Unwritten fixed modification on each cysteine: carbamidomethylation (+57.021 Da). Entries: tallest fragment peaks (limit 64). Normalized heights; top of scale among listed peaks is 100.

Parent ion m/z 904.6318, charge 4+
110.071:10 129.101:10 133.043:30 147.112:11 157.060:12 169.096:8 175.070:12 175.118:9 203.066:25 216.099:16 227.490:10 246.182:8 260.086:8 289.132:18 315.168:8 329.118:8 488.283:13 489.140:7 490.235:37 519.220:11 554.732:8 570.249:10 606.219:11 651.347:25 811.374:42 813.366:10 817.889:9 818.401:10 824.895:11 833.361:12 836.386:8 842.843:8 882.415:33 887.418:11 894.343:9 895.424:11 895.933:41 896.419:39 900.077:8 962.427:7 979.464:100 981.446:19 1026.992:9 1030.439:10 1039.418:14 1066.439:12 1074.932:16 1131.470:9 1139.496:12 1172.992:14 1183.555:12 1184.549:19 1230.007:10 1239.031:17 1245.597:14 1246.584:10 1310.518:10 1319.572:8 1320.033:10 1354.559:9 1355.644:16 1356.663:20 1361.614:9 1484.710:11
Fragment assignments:
110.07  H immonium
129.10  y1-H2O
133.04  C(cam) immonium
147.11  y1
169.10  internal PA
175.07  a2
203.07  b2
216.10  internal TN
246.18  y2
260.09  b3
289.13  internal CK
488.28  y4
489.14  b5-H2O
490.24  y8^2+
570.25  y9^2+
606.22  b6
651.35  y5
811.37  y6
882.42  y7
894.34  b8
962.43  y8-NH3
979.46  y8
1039.42  b19^2+
1074.93  b20^2+
1131.47  b21^2+
1139.50  y9
1172.99  b22-H2O^2+
1230.01  b23-H2O^2+
1239.03  b23^2+
1310.52  b12
1361.61  y24^2+
First choice: SDGSCVCKPGFDGLNCDHAALTNCPACYNQVK
Certainty: 99%
Other possibilities: none
Modifications: only the fixed ones; Precursor mass error: -3.4 ppm; Protein match: Laminin subunit gamma-2 (LAMC2, A0AAA9ST58); Taxon: Bos taurus; Precursor neutral mass: 3614.498 Da; Stretches of unproven order: S1-D2, S4-V6, C7-K8, P9-D12, G13-A19, T22-N23, N29-Q30

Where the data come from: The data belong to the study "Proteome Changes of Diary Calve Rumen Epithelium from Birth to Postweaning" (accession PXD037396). Species: Bos taurus. Recorded for this sample: strain: Holstein; material: rumen epithelium. Protease used: trypsin. The fragmentation method was HCD, and the measurements were made on Q Exactive HF.